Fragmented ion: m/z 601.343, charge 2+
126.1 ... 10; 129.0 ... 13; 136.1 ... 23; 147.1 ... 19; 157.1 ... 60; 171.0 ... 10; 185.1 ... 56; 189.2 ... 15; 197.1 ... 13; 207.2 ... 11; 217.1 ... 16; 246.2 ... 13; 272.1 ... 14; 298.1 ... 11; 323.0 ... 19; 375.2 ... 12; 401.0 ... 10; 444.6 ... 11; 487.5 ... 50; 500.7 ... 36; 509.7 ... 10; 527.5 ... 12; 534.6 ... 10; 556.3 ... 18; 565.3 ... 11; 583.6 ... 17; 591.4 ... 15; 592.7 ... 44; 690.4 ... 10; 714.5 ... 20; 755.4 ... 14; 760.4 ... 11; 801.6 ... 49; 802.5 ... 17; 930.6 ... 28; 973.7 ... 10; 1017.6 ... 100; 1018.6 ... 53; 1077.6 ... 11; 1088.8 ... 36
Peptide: IASESLNQLVK
Probability correct: 0.99
Mods: none; Molecular formula: C52H92N14O18; Matched intensity: 63%; Precursor neutral mass: 1200.671 Da; Order taken from the database: L6-N7, Q8-L9
Fragment annotation:
126.1 ... 10 = ?; 129.0 ... 13 = y1-H2O; 136.1 ... 23 = ?; 147.1 ... 19 = y1; 157.1 ... 60 = a2; 171.0 ... 10 = ?; 185.1 ... 56 = b2; 189.2 ... 15 = ?; 197.1 ... 13 = ?; 207.2 ... 11 = ?; 217.1 ... 16 = ?; 246.2 ... 13 = y2; 272.1 ... 14 = b3; 298.1 ... 11 = ?; 323.0 ... 19 = ?; 375.2 ... 12 = ?; 401.0 ... 10 = ?; 444.6 ... 11 = ?; 487.5 ... 50 = y4; 500.7 ... 36 = ?; 509.7 ... 10 = y9++; 527.5 ... 12 = ?; 534.6 ... 10 = ?; 556.3 ... 18 = ?; 565.3 ... 11 = ?; 583.6 ... 17 = ?; 591.4 ... 15 = ?; 592.7 ... 44 = precursor-H2O++; 690.4 ... 10 = ?; 714.5 ... 20 = y6; 755.4 ... 14 = ?; 760.4 ... 11 = ?; 801.6 ... 49 = y7; 802.5 ... 17 = y7 iso1; 930.6 ... 28 = y8; 973.7 ... 10 = ?; 1017.6 ... 100 = y9; 1018.6 ... 53 = y9 iso1; 1077.6 ... 11 = ?; 1088.8 ... 36 = y10

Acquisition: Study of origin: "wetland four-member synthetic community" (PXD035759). Experimental condition: organism: Ruminiclostridium cellulolyticum + Desulfovibrio vulgaris + Methanospirillum hungatei + Methanosaeta concilii; strain: H10 + Hildenborough + JF-1 + GP6; material: cells (quad-culture cell pellet); medium: modified VM medium with 10 g/L cellulose. The proteins underwent trypsin digestion. Fragmentation was carried out by HCD, with LTQ Orbitrap Elite as the instrument. Fragments were measured at unit resolution, so match them within 0.5 m/z.